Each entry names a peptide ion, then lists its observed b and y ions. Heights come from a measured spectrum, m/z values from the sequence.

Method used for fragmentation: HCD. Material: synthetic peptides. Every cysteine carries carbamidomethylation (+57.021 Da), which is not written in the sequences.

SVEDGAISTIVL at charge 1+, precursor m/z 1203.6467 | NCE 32
187.108	12 b2
231.170	4 y2
316.150	8 b3
431.177	11 b4
488.199	11 b5
559.236	100 b6
672.320	60 b7
759.352	8 b8
860.400	5 b9

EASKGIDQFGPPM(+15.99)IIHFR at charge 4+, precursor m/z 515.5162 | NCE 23
175.119	2 y1
201.087	1 b2
230.127	1 y3²⁺
286.669	1 y4²⁺
322.187	3 y2
342.857	12 y8³⁺
351.177	1 b7²⁺
361.864	9 y9³⁺
410.887	8 y10³⁺
415.206	1 b8²⁺
416.729	1 y6²⁺
453.573	2 y11³⁺
459.246	5 y3
465.255	20 y7²⁺
488.740	1 b9²⁺
491.915	1 y12³⁺
513.781	73 y8²⁺
517.251	1 b10²⁺
542.292	100 y9²⁺
572.330	3 y4
586.320	1 b6
591.315	1 y15³⁺
615.826	37 y10²⁺
620.326	9 y16³⁺
644.005	2 y17³⁺
679.856	2 y11²⁺
685.414	2 y5
701.346	6 b7
737.369	1 y12²⁺
822.422	1 y14²⁺
829.405	4 b8
832.450	1 y6
929.503	7 y7

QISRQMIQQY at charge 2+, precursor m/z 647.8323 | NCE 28
182.081	48 y1
242.150	17 b2
310.140	40 y2
372.695	9 b6²⁺
493.266	17 b8²⁺
557.295	10 b9²⁺
744.382	40 b6
857.466	99 b7
985.525	100 b8
1053.515	33 y8
1113.583	9 b9

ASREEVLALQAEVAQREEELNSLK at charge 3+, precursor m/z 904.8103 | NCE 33
147.113	100 y1
159.076	3 b2
260.197	55 y2
315.178	20 b3
336.669	2 b6²⁺
347.229	56 y3
393.211	11 b7²⁺
428.730	29 b8²⁺
461.272	34 y4
485.272	26 b9²⁺
549.301	27 b10²⁺
559.296	3 y9²⁺
573.263	20 b5
574.356	23 y5
584.820	30 b11²⁺
623.325	4 y10²⁺
649.341	15 b12²⁺
658.844	4 y11²⁺
672.331	18 b6
698.875	5 b13²⁺
703.398	15 y6
708.378	24 y12²⁺
772.899	4 y13²⁺
785.415	35 b7
798.423	2 b15²⁺
808.418	8 y14²⁺
832.441	6 y7
856.452	82 b8
872.447	7 y15²⁺
876.474	18 b16²⁺
928.989	7 y16²⁺
940.995	15 b17²⁺
961.484	6 y8
964.508	9 y17²⁺
969.536	45 b9
1005.516	35 b18²⁺
1021.050	10 y18²⁺
1070.037	90 b19²⁺
1097.595	17 b10
1117.585	5 y9
1126.579	48 b20²⁺
1135.105	11 y20²⁺
1168.632	8 b11
1183.601	52 b21²⁺
1199.627	9 y21²⁺
1227.117	55 b22²⁺
1245.643	5 y10
1283.659	27 b23²⁺
1297.675	23 b12
1316.680	13 y11
1396.743	4 b13
1415.749	5 y12
1467.780	3 b14
1544.792	4 y13
1615.829	5 y14

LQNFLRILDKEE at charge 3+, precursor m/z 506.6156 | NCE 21
148.060	2 y1
242.150	39 b2
277.103	1 y2
317.158	1 y5²⁺
356.193	3 b3
373.700	1 y6²⁺
386.727	4 b6²⁺
405.198	1 y3
443.269	3 b7²⁺
451.751	4 y7²⁺
499.811	2 b8²⁺
503.261	1 b4
508.293	6 y8²⁺
520.225	4 y4
557.324	1 b9²⁺
581.827	8 y9²⁺
616.345	1 b5
621.372	1 b10²⁺
633.309	2 y5
638.848	100 y10²⁺
685.893	1 b11²⁺
702.878	21 y11²⁺
746.393	1 y6
772.446	1 b6
885.531	1 b7
1015.578	1 y8
1113.641	1 b9

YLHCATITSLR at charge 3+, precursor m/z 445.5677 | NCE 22
175.119	4 y1
238.645	11 y4²⁺
277.155	6 b2
288.203	7 y2
295.187	6 y5²⁺
373.668	11 b6²⁺
375.235	29 y3
430.210	3 b7²⁺
476.283	100 y4
480.734	8 b8²⁺
589.367	19 y5
645.281	7 b5
690.414	10 y6
746.329	32 b6
859.413	4 b7

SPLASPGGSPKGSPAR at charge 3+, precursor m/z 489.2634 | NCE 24
175.119	9 y1
185.092	30 b2
298.176	25 b3
356.709	5 y7²⁺
369.213	22 b4
456.245	9 b5
457.246	9 y10²⁺
505.773	57 y11²⁺
549.289	95 y12²⁺
584.807	100 y13²⁺
641.349	77 y14²⁺
689.875	3 y15²⁺

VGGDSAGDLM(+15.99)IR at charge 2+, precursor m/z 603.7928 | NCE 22
157.097	9 b2
175.119	9 y1
214.119	6 b3
288.203	7 y2
329.146	32 b4
396.208	1 y7²⁺
416.178	15 b5
435.238	10 y3
439.724	4 y8²⁺
487.215	29 b6
497.237	2 y9²⁺
525.748	17 y10²⁺
544.236	4 b7
548.323	20 y4
554.259	29 y11²⁺
659.263	10 b8
663.349	15 y5
720.371	100 y6
772.347	4 b9
791.408	45 y7
878.440	39 y8
919.383	3 b10
993.467	6 y9
1032.467	4 b11
1050.488	11 y10
1107.510	17 y11

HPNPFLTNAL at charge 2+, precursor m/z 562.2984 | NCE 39
132.102	65 y1
203.139	34 y2
235.119	75 b2
297.145	16 b5²⁺
317.182	9 y3
349.162	81 b3
404.211	7 b7²⁺
446.215	48 b4
496.751	6 b9²⁺
593.283	100 b5
678.382	24 y6
706.367	54 b6
807.415	21 b7
921.458	13 b8